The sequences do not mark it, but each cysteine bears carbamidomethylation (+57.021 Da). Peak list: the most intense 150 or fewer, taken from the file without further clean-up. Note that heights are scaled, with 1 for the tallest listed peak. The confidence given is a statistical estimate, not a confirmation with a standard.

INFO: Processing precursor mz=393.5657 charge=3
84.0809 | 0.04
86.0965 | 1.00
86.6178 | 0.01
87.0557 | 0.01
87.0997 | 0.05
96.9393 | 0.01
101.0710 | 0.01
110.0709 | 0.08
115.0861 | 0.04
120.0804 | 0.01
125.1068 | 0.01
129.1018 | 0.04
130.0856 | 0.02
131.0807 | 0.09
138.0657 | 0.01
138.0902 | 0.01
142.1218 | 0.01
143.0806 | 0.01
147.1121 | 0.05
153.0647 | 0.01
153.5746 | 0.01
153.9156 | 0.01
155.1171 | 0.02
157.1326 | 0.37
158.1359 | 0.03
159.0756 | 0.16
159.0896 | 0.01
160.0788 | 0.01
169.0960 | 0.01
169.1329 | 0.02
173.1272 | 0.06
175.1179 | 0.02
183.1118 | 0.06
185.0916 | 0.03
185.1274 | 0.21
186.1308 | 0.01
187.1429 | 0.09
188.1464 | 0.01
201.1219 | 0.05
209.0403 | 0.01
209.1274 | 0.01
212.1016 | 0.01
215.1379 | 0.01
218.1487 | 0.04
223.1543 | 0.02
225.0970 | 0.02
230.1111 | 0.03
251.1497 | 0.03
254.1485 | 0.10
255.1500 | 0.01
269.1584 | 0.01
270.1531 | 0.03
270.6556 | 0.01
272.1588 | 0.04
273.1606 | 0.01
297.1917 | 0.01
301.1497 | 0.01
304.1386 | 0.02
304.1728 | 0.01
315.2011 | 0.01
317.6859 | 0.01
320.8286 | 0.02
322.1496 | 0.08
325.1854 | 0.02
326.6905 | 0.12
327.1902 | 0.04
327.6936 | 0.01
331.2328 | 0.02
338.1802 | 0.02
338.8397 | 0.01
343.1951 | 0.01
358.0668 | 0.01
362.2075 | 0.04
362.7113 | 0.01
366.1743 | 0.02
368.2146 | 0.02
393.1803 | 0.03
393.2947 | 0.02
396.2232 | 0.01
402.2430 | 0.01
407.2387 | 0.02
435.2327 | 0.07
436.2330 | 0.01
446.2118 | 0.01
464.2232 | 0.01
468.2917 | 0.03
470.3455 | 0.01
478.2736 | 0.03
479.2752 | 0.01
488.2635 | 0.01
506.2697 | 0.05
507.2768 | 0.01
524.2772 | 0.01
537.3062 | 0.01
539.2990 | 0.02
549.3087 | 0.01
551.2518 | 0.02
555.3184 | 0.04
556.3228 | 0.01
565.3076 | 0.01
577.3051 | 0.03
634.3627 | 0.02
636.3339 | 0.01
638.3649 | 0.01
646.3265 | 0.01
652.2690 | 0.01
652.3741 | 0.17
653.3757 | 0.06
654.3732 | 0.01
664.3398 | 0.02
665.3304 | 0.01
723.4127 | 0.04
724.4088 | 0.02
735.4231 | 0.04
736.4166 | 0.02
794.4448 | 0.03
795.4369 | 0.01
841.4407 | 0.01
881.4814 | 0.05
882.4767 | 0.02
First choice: LALSAAPSHIAK
Estimated confidence: confident, 99%
Modifications: none; Chemical formula: C53H91N15O15; Precursor error: -5.6 ppm; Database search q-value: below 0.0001; Protein: Lipoprotein (NITMOv2_1899, A0A0K2GBS1); Protein's organism: Nitrospira moscoviensis; Order not fixed by the main ion series: L1-A2
Assignments:
84.0809	immonium K-NH3
86.0965	immonium L/I
87.0997	immonium L/I isotope
110.0709	immonium H
115.0861	internal AA-CO
129.1018	y1-H2O
130.0856	y1-NH3
131.0807	internal SA-CO
143.0806	internal AA
147.1121	y1
157.1326	a2
158.1359	a2 isotope
159.0756	internal SA
160.0788	internal SA isotope
169.0960	internal AP
185.0916	internal PS
185.1274	b2
186.1308	b2 isotope
201.1219	y2-NH3
212.1016	internal SAA-H2O
218.1487	y2
223.1543	internal HI-CO
225.0970	internal SH
230.1111	internal SAA
251.1497	internal HI
254.1485	internal ALS-H2O
255.1500	internal ALS-H2O isotope
269.1584	y5-H2O++
272.1588	internal ALS
273.1606	internal ALS isotope
304.1386	internal PSH-H2O
317.6859	y6-H2O++
322.1496	internal PSH
326.6905	y6++
327.1902	y6++ isotope
327.6936	y6++ 2nd isotope
331.2328	y3
338.1802	internal SHI
343.1951	internal ALSA
362.2075	y7++
362.7113	y7++ isotope
435.2327	internal PSHI
436.2330	internal PSHI isotope
468.2917	y4
506.2697	internal PSHIA
507.2768	internal PSHIA isotope
537.3062	y5-H2O
555.3184	y5
556.3228	y5 isotope
634.3627	y6-H2O
652.3741	y6
653.3757	y6 isotope
654.3732	y6 2nd isotope
723.4127	y7
794.4448	y8
881.4814	y9
882.4767	y9 isotope

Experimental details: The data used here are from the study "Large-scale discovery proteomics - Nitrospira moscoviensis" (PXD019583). Sample source (organism): Nitrospira moscoviensis. Conditions of this sample: run type: fraction series; strain: M-1; genome: NZ_CP011801.1; material: cells; medium: NOB mineral salts medium with nitrite; setting: membrane bioreactor, steady state; extract: soluble protein fraction, high pH reversed-phase fractionated; fraction: high pH fraction 6. Digestion: trypsin. The spectra were recorded on Q Exactive.